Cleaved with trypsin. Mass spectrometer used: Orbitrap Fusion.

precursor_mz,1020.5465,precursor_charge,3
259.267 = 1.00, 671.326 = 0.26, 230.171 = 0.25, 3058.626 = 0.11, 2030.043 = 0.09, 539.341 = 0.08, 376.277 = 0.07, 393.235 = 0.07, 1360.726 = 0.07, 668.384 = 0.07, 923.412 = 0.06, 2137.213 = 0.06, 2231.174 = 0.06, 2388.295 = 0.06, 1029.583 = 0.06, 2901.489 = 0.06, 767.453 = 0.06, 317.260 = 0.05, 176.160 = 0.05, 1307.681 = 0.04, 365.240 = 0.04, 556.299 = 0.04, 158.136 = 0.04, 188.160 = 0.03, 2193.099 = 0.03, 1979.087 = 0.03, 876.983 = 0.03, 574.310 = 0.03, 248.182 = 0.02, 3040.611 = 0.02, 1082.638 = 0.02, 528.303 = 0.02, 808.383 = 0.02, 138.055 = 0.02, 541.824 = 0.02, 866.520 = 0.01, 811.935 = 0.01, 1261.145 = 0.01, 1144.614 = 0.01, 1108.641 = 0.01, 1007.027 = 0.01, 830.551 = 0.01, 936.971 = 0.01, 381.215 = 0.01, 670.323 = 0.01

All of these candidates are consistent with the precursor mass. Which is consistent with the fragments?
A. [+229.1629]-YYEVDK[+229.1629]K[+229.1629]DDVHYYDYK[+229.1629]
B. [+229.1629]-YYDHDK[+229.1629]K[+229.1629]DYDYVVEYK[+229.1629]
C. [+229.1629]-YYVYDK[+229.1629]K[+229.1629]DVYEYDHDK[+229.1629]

Choose B, [+229.1629]-YYDHDK[+229.1629]K[+229.1629]DYDYVVEYK[+229.1629]. Match counts for b and y ions: 5 for A, 16 for B and 3 for C.

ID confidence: 0.99
Fragment assignments: 230.171 whole tag; 365.240 a1+; 376.277 y1+; 393.235 b1+; 528.303 a2+; 539.341 y2+; 556.299 b2+; 668.384 y3+; 671.326 b3+; 767.453 y4+; 808.383 b4+; 830.551 int(DK[+229.1629]K[+229.1629]); 866.520 y5+; 876.983 b8++; 923.412 b5+; 1007.027 b10-H2O++; 1029.583 y6+; 1144.614 y7+; 1261.145 b14++; 1307.681 y8+; 2137.213 y11+